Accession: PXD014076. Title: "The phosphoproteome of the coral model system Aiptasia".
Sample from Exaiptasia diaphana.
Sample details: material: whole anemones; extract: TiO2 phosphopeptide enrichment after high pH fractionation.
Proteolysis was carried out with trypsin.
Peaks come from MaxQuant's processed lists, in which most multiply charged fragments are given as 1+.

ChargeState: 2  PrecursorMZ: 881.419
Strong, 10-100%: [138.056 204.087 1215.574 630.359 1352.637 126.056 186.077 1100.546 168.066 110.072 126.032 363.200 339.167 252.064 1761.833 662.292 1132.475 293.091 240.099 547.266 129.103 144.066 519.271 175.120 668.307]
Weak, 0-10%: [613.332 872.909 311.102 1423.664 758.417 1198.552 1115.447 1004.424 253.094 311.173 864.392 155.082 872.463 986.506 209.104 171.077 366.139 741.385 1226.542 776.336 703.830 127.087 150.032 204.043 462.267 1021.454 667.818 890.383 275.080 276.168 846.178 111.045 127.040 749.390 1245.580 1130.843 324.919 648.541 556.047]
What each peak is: 175.120 y1 | 276.168 y2 | 363.200 y3 | 462.267 y4 | 630.359 y6 | 758.417 y7 | 872.463 y8 | 986.506 y9 | 1100.546 y10 | 1215.574 y11 | 1352.637 y12 | 1423.664 y13 | 240.099 b2 | 339.167 b3 | 547.266 b5 | 662.292 b6 | 776.336 b7 | 890.383 b8 | 1004.424 b9 | 1132.475 b10 | 613.332 y6-NH3 | 741.385 y7-NH3 | 1198.552 y11-NH3 | 667.818 y12-H2O++ | 668.307 y12-NH3++ | 703.830 y13-NH3++ | 1115.447 b10-NH3 | 311.173 a3 | 519.271 a5 | 872.909 prec-NH3++ | 1761.833 prec | 209.104 int AH | 253.094 int HD | 110.072 immonium H
Assignment: [-17.0265]-QQVAHDNNNQPAVSTR
Assignment confidence: 99%
PTMs: cyclisation to pyroglutamate on the N-terminus; Elemental formula: C71H112N26O27; Monoisotopic mass: 1760.8190 Da; Intensity explained: 54%; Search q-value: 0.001; Source protein: PDZ domain-containing protein (A0A913XUW2); Protein positions: 510-525; Protein's organism: Exaiptasia diaphana; Precursor neutral mass: 1760.823 Da